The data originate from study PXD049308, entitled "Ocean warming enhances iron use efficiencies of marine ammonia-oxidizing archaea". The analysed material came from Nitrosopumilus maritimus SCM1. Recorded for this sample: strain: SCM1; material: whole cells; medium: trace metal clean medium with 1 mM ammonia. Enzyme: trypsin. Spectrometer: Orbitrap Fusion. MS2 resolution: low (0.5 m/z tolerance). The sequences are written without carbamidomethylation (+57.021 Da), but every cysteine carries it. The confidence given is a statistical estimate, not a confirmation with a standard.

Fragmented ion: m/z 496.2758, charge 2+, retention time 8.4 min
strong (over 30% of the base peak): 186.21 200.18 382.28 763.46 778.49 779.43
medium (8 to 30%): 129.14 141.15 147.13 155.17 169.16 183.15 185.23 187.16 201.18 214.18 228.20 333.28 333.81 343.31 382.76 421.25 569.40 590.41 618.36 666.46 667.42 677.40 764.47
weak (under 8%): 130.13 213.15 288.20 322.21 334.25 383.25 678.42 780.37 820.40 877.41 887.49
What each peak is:
y1 147.13
y3 333.28
y6 590.41
y7 677.40
y8 778.49
y9 877.41
b2 214.18
y1-H2O 129.14
y2-H2O 228.20
a2 186.21
y7 iso1 678.42
y8 iso1 779.43
First choice: NVTSGSISVK
Confidence: 99%
Elemental formula: C41H74N12O16; Share of listed intensity explained: 42%; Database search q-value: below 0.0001; Source protein: Exonuclease SbcC (Nmar_0714, A9A4C1); Position in protein: 313-322; Precursor neutral mass: 990.537 Da; Order not fixed by the main ion series: G5-I7, S8-V9